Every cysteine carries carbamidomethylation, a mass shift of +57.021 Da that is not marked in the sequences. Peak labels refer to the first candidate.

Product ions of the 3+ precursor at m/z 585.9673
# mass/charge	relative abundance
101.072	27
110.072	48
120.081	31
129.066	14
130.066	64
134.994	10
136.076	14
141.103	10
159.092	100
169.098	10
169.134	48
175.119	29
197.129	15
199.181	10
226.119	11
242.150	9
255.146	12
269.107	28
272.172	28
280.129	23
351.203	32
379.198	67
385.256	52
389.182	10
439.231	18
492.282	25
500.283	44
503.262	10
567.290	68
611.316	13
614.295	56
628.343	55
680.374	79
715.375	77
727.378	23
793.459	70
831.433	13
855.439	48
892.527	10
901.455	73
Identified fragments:
y1: 175.119
y2: 272.172
y3: 385.256
y4: 500.283
y5: 628.343
y6: 715.375
y7: 901.455
b2: 169.098
b4: 389.182
b6: 614.295
b7: 727.378
b8: 855.439
y2-NH3: 255.146
y5-NH3: 611.316
a2: 141.103
internal-PQ: 226.119
internal-QL: 242.150
immonium Q: 101.072
immonium Y: 136.076
immonium W: 159.092
Top hit: APYGPQLQWSQDLPR, 99%
Mods: none; Molecular formula: C80H118N22O23; Monoisotopic mass: 1754.8740 Da; Precursor mass error: +3.4 ppm; Backbone bonds with an ion: 11 of 14; Protein: Melanoma-associated antigen 11 (MAGEA11, P43364); Organism: Homo sapiens

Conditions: Sample organism: Homo sapiens. Conditions of this sample: strain: U2OS; material: cells; method: Q Exactive HF; fraction: F2. Digestion enzyme: trypsin. The technique used to fragment the peptides was HCD.